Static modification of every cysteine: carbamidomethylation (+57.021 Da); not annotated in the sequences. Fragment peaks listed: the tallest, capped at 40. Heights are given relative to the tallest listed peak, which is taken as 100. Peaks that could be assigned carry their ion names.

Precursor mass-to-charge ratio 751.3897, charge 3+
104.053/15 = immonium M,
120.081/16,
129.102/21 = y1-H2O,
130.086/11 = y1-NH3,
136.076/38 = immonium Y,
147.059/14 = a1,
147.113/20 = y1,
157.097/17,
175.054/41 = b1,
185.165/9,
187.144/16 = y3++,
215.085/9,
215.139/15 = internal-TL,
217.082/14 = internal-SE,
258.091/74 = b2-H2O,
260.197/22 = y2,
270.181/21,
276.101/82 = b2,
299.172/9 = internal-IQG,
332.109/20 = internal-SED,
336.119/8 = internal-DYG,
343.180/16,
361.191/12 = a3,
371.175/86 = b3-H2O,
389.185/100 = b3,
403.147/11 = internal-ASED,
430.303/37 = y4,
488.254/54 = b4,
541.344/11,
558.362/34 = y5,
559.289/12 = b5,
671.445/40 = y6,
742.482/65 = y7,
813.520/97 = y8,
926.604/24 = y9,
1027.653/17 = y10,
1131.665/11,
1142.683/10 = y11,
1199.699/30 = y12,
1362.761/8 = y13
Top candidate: (carb)-MTLVASEDYGDTLAAIQGLLK, confident, 99%
Modifications: carbamylation on the N-terminus; Calculated monoisotopic mass: 2251.1406 Da; Precursor error: +3.0 ppm; Share of listed intensity explained: 91%; Cleavages seen: 18 of 20; Protein match: Spectrin alpha chain, non-erythrocytic 1 (SPTAN1, Q13813); Organism: Homo sapiens; Neutral mass: 2251.147 Da

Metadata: This sample is of Homo sapiens origin. Sample details: material: cell line; strain: SNU119. Digestion: trypsin. Ion dissociation was performed by HCD.